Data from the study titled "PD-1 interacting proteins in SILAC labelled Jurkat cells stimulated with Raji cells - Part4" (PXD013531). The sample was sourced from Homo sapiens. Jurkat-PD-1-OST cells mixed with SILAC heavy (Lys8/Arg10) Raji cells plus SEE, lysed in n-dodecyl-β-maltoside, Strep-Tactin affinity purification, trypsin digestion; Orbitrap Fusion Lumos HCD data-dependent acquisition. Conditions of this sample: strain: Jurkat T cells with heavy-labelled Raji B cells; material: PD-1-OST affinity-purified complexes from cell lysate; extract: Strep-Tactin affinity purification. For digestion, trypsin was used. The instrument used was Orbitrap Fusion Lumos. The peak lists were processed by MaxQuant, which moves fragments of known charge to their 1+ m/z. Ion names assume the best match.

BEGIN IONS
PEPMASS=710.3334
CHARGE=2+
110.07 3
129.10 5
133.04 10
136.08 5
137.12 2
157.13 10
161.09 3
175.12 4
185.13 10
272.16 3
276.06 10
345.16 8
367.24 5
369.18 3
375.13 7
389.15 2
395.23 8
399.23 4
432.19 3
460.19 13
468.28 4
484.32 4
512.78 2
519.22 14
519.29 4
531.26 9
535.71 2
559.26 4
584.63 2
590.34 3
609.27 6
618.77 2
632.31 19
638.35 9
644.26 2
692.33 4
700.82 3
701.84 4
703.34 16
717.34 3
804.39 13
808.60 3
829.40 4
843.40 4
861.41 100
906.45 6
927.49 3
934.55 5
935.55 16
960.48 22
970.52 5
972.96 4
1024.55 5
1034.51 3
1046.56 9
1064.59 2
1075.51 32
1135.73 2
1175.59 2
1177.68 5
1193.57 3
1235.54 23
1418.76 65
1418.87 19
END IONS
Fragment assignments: {"272.16": "y2", "432.19": "y3", "519.22": "y4", "632.31": "y5", "703.34": "y6", "804.39": "y7", "861.41": "y8", "960.48": "y9", "1075.51": "y10", "185.13": "b2", "345.16": "b3", "460.19": "b4", "559.26": "b5", "1235.54": "b12", "843.40": "y8-H2O", "609.27": "y11-H2O 2+", "157.13": "a2", "531.26": "a5", "276.06": "int(C(cam)D)", "375.13": "int(C(cam)DV)", "389.15": "int(LC(cam)D)", "133.04": "imm(C(cam))"}
Rank 1: ALC(cam)DVGTAISC(cam)SR(+10) (confident)
PTMs: carbamidomethylation on C3, carbamidomethylation on C11 and a heavy SILAC label on R13
Precursor error: +0.1 ppm
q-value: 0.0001
Source protein: Vitamin K epoxide reductase complex subunit 1 (VKORC1, Q9BQB6)
Protein positions: 41-53
Protein's organism: Homo sapiens
Neutral mass: 1418.652 Da
Stretches of unproven order: A1-L2